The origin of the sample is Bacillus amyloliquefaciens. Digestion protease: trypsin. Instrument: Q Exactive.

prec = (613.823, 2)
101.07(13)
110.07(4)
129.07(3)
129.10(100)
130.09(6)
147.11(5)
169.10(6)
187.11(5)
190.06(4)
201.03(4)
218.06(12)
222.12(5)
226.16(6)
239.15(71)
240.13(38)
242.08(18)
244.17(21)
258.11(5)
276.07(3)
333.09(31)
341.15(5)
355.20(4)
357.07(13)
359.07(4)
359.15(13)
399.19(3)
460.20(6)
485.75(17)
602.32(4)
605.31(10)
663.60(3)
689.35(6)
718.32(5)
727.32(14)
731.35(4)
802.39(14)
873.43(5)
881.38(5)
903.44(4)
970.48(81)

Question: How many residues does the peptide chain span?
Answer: A total of 11 residues.

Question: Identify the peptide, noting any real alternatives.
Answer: QKPAAETEQPK, probability 99%

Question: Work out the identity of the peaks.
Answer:
mz,ion
147.11,y1
244.17,y2
602.32,y5
731.35,y6
802.39,y7
873.43,y8
970.48,y9
485.75,y9++
129.10,y1-H2O
130.09,y1-NH3
226.16,y2-H2O
355.20,y3-NH3
239.15,b2-H2O
240.13,b2-NH3
101.07,a1
605.31,precursor-NH3++
169.10,int. PA
258.11,int. EQ
341.15,int. TEQ-H2O
359.15,int. TEQ

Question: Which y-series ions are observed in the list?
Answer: y1, y2, y5, y6, y7, y8 and y9.